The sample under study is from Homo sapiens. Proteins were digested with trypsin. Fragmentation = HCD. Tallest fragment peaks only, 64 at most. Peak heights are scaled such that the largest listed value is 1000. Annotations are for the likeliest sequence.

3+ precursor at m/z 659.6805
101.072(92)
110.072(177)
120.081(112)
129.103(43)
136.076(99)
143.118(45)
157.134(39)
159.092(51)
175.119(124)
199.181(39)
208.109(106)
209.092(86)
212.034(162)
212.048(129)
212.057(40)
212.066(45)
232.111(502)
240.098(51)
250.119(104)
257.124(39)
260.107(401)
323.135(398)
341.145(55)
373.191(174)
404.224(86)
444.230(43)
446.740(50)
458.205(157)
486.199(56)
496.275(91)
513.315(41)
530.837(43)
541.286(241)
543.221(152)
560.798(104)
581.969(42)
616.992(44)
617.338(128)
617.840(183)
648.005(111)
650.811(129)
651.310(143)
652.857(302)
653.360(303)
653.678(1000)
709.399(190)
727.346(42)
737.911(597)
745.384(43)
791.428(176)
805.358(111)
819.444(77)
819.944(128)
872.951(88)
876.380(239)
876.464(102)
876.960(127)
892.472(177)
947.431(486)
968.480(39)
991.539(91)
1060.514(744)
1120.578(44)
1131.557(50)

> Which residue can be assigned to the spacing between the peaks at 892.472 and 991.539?
Observed 99.067, residue mass 99.068, matched to valine (V).

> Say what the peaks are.
175.119 = y(1) | 404.224 = y(3) | 541.286 = y(4) | 791.428 = y(6) | 892.472 = y(7) | 446.740 = y(7) 2+ | 991.539 = y(8) | 496.275 = y(8) 2+ | 1120.578 = y(9) | 560.798 = y(9) 2+ | 617.338 = y(10) 2+ | 652.857 = y(11) 2+ | 709.399 = y(12) 2+ | 737.911 = y(13) 2+ | 819.444 = y(14) 2+ | 876.464 = y(15) 2+ | 616.992 = y(16) 3+ | 208.109 = b(2)-H2O | 209.092 = b(2)-NH3 | 323.135 = b(3)-NH3 | 486.199 = b(4)-NH3 | 543.221 = b(5)-NH3 | 727.346 = b(7)-NH3 | 968.480 = b(9)-H2O | 101.072 = a(1) | 653.678 = precursor-H2O 3+ | 110.072 = Imm-H | 136.076 = Imm-Y | 617.840 = y(10) 2+ iso1 | 653.360 = y(11) 2+ iso1 | 819.944 = y(14) 2+ iso1 | 876.960 = y(15) 2+ iso1

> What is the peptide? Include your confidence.
- QPNYGLAIEVTHLHQTR [99%]